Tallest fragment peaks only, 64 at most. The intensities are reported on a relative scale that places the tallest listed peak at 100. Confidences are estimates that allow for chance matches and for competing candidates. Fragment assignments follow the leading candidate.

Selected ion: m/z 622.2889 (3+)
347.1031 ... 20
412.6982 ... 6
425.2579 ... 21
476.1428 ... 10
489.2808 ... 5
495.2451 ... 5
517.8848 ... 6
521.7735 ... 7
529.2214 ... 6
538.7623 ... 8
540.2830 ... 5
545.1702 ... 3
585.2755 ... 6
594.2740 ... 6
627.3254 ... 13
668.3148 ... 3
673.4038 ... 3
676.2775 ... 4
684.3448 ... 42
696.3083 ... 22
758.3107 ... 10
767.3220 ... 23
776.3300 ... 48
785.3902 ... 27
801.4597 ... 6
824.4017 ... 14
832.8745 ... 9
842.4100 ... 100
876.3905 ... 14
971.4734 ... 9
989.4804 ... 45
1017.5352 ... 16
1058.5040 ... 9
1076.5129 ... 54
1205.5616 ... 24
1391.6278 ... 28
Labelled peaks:
425.2579  y3 +HIR
540.2830  y4 +D
627.3254  y5 +S
684.3448  y6 +G
785.3902  y7 +T
842.4100  y8 +G
989.4804  y9 +F
495.2451  y9++
1076.5129  y10 +S
538.7623  y10++
1205.5616  y11 +E
1391.6278  y13 +GE
696.3083  y13++
776.3300  y14++ +C(cam)
832.8745  y15++ +I
876.3905  b8
824.4017  y8-H2O
412.6982  y8-H2O++
971.4734  y9-H2O
1058.5040  y10-H2O
594.2740  y11-H2O++
767.3220  y14-H2O++
347.1031  internal C(cam)GE
476.1428  internal C(cam)GEE
Candidate peptides:
1) LSIC(cam)GEESFGTGSDHIR (0.99)
Modified residues: carbamidomethylation on C4
Formula: C77H121N23O29S
Error: +1.5 ppm
Backbone bonds with an ion: 12 of 16
Order not fixed by the main ion series: L1-S2, G5-E6, H15-R17

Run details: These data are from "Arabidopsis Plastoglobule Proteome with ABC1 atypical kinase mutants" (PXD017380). organism=Arabidopsis thaliana. The digestion used trypsin. Instrument for these spectra: Q Exactive.